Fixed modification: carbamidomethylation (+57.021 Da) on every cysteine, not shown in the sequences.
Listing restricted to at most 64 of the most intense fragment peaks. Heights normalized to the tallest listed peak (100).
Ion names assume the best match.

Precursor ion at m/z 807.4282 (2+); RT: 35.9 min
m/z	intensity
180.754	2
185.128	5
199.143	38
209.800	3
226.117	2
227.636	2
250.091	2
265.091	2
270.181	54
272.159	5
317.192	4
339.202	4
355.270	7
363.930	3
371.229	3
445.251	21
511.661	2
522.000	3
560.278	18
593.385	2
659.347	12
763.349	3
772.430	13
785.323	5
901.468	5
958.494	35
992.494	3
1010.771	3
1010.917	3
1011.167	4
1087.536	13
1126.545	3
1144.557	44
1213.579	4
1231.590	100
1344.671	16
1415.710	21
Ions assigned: y3+ at 317.192; y4+ at 445.251; y5+ at 560.278; y6+ at 659.347; y7+ at 772.430; y8+ at 901.468; y9+ at 958.494; y10+ at 1087.536; y11+ at 1144.557; y12+ at 1231.590; y13+ at 1344.671; y14+ at 1415.710; b2+ at 199.143; b3+ at 270.181; y11-H2O+ at 1126.545; y12-H2O+ at 1213.579; internal AI at 185.128; internal AIS at 272.159; internal VAIS at 371.229
Candidate sequences:
1. VVAISGEGELVDQAAR (prob. 99%)
Mods: none; Theoretical neutral mass: 1612.8420 Da; Mass error: -0.1 ppm; Intensity explained: 88%; Protein: Calcium-channel protein CCH1 (CTHT_0010090, G0S0I0); Residues: 245-260; Species: Chaetomium thermophilum; Measured neutral mass: 1612.842 Da; Stretches of unproven order: A14-R16

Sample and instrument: Species of origin: Thermochaetoides thermophila. Purified complex I reduced with TCEP, alkylated with IAA, digested on S-Trap, C18 desalted; nanoLC on 50 cm C18 column, 45 min gradient, Orbitrap Fusion Lumos data-dependent HCD. Experimental condition: material: purified mitochondrial complex I. Proteolysis was carried out with trypsin. Spectra were acquired by HCD fragmentation; the instrument was Orbitrap Fusion Lumos.